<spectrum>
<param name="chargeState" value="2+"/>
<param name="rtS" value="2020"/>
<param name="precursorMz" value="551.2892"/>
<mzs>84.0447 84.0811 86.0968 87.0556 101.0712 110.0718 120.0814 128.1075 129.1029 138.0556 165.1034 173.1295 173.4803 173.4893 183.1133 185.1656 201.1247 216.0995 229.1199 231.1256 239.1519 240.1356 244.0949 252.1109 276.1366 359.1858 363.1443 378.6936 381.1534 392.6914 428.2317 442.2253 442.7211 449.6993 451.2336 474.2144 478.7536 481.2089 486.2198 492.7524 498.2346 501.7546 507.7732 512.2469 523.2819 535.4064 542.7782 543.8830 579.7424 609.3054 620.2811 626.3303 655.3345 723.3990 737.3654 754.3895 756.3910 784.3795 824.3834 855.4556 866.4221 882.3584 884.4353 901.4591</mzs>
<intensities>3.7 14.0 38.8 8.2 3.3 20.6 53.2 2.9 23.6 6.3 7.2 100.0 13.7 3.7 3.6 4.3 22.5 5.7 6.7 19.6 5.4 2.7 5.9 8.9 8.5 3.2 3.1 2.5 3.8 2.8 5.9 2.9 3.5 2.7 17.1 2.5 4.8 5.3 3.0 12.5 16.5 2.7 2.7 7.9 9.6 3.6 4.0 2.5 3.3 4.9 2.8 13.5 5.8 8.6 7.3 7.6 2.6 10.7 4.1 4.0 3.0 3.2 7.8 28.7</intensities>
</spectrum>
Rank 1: SLFQKHNEV
Match probability: 99%
Modifications: none
Chemical formula: C49H76N14O15
Error: +2.2 ppm
Share of listed intensity explained: 73%
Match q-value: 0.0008
From protein: Membrane progestin receptor beta (PAQR8, Q8TEZ7)
Protein positions: 68-76
Precursor neutral mass: 1100.564 Da
Order not shown by the fragments: H6-N7
Assigned peaks: 84.0447 = imm E-H2O, 84.0811 = imm K-NH3, 86.0968 = imm L/I, 87.0556 = imm N, 101.0712 = imm Q, 110.0718 = imm H, 120.0814 = imm F, 173.1295 = a2, 183.1133 = b2-H2O, 201.1247 = b2, 216.0995 = int NE-CO, 229.1199 = y2-H2O, 244.0949 = int NE, 252.1109 = int HN, 276.1366 = int FQ, 363.1443 = int HNE-H2O, 381.1534 = int HNE, 428.2317 = b7^2, 442.2253 = y7-H2O^2, 442.7211 = y7-NH3^2, 451.2336 = y7^2, 481.2089 = y4-NH3, 492.7524 = b8^2, 498.2346 = y4, 507.7732 = y8^2, 542.7782 = precursor-NH3^2, 609.3054 = y5-NH3, 626.3303 = y5, 723.3990 = b6-H2O, 737.3654 = y6-NH3, 754.3895 = y6, 855.4556 = b7, 884.4353 = y7-NH3, 901.4591 = y7

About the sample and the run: Material from Homo sapiens was analysed. Experimental condition: run type: fraction series; strain: SK-N-MC expressing HLA-A*02:01; material: cells; health: Ewing sarcoma; treatment: interferon gamma; dose: 100 IU/mL; time: 24 h; extract: HLA class I peptides (bb7.2 immunoprecipitation); fraction: 6. Digestion protocol: none (no protease). MS/MS on Orbitrap Fusion, fragmentation by HCD.